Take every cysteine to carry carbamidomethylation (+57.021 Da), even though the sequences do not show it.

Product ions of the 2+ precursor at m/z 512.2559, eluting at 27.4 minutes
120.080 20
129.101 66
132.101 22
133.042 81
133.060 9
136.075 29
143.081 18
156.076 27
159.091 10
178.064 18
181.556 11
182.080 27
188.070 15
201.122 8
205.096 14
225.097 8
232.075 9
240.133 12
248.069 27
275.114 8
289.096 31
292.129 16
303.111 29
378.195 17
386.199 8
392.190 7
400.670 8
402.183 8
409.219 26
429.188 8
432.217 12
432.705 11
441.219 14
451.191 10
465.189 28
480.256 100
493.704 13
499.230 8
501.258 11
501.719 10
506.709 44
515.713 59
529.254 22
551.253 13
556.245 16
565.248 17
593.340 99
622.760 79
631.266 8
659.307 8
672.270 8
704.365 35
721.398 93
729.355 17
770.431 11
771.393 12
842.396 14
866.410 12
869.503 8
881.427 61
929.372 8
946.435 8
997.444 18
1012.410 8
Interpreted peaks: 182.080 = y1 +Y, 409.219 = y3 +RA, 480.256 = y4 +A, 593.340 = y5 +I, 721.398 = y6 +Q, 881.427 = y7 +C, 441.219 = y7²⁺, 143.081 = b2 +AA, 303.111 = b3 +C, 771.393 = b7, 386.199 = b7²⁺, 392.190 = y3-NH3, 704.365 = y6-NH3, 432.705 = y7-NH3²⁺, 275.114 = a3, 402.183 = internal CQI, 133.042 = imm C(cam), 136.075 = imm Y
Sequence: AACQIARAY - 99%
Modified residues: only the fixed ones; Chemical formula: C43H70N14O13S; Residues whose order the peaks leave open: none

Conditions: The sample material stems from Homo sapiens. Proteins were subjected to digestion with chymotrypsin. Instrument: Orbitrap Eclipse (fragmentation by HCD).